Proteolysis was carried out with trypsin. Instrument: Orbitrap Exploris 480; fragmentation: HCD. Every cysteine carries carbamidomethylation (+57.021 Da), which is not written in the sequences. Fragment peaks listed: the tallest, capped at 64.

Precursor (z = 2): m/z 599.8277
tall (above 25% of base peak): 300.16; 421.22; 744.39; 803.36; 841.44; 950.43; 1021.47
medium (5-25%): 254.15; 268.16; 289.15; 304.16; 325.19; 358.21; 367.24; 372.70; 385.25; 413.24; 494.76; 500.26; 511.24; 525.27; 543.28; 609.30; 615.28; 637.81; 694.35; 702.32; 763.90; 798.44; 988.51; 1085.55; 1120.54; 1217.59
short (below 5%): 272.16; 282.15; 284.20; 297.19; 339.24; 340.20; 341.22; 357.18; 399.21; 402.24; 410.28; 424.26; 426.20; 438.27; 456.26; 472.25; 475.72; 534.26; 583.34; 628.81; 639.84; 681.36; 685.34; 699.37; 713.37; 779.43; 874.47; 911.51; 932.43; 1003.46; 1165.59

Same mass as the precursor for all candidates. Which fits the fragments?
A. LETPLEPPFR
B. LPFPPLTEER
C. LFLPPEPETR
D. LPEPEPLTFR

Choose B, LPFPPLTEER. b and y ions with a match: 2 for A, 11 for B, 2 for C and 4 for D.

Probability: 99%
Ions assigned: 304.16 is y2 | 534.26 is y4 | 744.39 is y6 | 372.70 is y6^2+ | 841.44 is y7 | 421.22 is y7^2+ | 988.51 is y8 | 494.76 is y8^2+ | 1085.55 is y9 | 543.28 is y9^2+ | 358.21 is b3 | 340.20 is b3-H2O